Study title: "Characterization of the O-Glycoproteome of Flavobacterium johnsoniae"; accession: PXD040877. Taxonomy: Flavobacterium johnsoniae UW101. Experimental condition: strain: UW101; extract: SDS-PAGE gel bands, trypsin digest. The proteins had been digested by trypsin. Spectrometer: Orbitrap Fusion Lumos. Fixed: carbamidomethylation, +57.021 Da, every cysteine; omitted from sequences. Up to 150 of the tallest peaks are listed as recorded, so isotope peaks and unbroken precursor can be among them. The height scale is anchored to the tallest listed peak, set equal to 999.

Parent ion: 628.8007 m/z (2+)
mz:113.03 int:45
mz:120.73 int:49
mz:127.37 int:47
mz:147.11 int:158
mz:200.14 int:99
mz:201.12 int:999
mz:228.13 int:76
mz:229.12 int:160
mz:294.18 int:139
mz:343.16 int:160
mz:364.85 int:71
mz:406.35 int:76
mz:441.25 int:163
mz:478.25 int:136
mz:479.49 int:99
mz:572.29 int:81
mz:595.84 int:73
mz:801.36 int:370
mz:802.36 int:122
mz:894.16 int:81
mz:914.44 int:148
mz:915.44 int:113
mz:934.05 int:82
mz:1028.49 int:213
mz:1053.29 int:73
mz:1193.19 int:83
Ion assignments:
147.11  y1+
294.18  y2+
441.25  y3+
572.29  y4+
801.36  y6+
914.44  y7+
1028.49  y8+
229.12  b2+
343.16  b3+
201.12  a2+
200.14  LN-CO internal
228.13  LN internal
802.36  y6+ 13C
915.44  y7+ 13C
Candidate peptides:
1. DLNLNDMFFK (0.99)
Monoisotopic mass: 1255.5907 Da
Precursor error: -3.1 ppm
Share of listed intensity explained: 77%
Cleavages seen: 7 of 9
Source protein: GldG (gldG, A5FGC7)
Protein's organism: Flavobacterium johnsoniae
Precursor neutral mass: 1255.587 Da
Residues whose order the peaks leave open: D1-L2, N5-D6